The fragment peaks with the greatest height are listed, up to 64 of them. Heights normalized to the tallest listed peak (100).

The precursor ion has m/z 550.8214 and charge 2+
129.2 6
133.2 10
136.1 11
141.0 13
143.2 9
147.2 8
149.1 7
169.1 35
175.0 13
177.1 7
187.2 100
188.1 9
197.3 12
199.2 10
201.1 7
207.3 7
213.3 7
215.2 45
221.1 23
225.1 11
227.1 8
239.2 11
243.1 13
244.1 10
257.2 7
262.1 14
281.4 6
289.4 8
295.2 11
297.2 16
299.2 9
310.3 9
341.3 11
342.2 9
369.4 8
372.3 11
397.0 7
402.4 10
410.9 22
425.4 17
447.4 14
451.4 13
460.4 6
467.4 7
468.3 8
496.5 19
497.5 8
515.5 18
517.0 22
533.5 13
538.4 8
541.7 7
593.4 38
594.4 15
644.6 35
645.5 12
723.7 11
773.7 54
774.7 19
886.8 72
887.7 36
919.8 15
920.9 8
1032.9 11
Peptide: TLLEELLNR, confident, 99%
Molecular formula: C48H85N13O16; Intensity explained: 43%; Protein match: Exocyst complex component 2 (EXOC2, A0A8D1NEP3); Protein positions: 894-902; Organism: Sus scrofa; Order not shown by the fragments: T1-L2
Annotated peaks: 175.0 [y_1]; 187.2 [a_2]; 197.3 [b_2-H2O]; 215.2 [b_2]; 289.4 [y_2]; 310.3 [b_3-H2O]; 402.4 [y_3]; 515.5 [y_4]; 644.6 [y_5]; 645.5 [y_5 13C]; 773.7 [y_6]; 774.7 [y_6 13C]; 886.8 [y_7]; 887.7 [y_7 13C]

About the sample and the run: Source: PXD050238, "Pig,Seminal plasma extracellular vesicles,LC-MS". The material is from Sus scrofa domesticus. The sample: strain: Yorkshire; material: seminal plasma extracellular vesicles; extract: ultracentrifugation-isolated vesicles, urea lysis, FASP trypsin digest. The sample was digested using trypsin. Acquisition details: instrument Orbitrap Fusion, fragmentation HCD. The fragment scans are low resolution (about ±0.5 m/z).